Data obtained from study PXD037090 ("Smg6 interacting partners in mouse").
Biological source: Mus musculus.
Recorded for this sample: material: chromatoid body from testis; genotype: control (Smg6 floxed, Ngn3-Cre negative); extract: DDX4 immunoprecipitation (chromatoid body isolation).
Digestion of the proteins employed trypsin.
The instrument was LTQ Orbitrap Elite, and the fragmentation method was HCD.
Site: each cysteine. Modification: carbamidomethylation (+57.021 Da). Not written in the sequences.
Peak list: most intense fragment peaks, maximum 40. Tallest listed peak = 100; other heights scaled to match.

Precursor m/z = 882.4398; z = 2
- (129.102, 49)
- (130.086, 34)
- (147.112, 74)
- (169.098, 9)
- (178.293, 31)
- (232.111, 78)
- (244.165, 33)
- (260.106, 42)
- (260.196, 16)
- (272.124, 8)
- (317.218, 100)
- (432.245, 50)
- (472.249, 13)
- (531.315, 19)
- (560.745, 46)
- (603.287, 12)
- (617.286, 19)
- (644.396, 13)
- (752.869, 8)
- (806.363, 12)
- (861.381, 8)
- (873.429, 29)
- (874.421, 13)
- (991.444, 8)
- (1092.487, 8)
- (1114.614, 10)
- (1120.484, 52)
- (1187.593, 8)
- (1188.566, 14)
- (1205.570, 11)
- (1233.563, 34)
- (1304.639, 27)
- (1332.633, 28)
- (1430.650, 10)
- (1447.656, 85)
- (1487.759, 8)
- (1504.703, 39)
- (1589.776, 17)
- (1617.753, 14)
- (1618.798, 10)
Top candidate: CVFQDRGQELVDGLK, 0.99
Theoretical neutral mass: 1762.8672 Da
Backbone bonds with an ion: 10 of 14
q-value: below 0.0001
Protein: Piwi-like protein 1 (Piwil1, Q9JMB7)
Residues: 663-677
Species: Mus musculus
Neutral mass: 1762.865 Da
Stretches of unproven order: C1-V2, F3-D5, G7-Q8
Fragment assignments: {"147.112": "y1", "260.196": "y2", "317.218": "y3", "432.245": "y4", "531.315": "y5", "644.396": "y6", "1114.614": "y10", "260.106": "b2", "806.363": "b6", "991.444": "b8", "1120.484": "b9", "560.745": "b9²⁺", "1233.563": "b10", "617.286": "b10²⁺", "1332.633": "b11", "1447.656": "b12", "1617.753": "b14", "129.102": "y1-H2O", "130.086": "y1-NH3", "1487.759": "y13-NH3", "1430.650": "b12-NH3", "232.111": "a2", "1092.487": "a9", "1205.570": "a10", "1304.639": "a11", "1589.776": "a14", "873.429": "precursor-H2O²⁺", "272.124": "internal VDG"}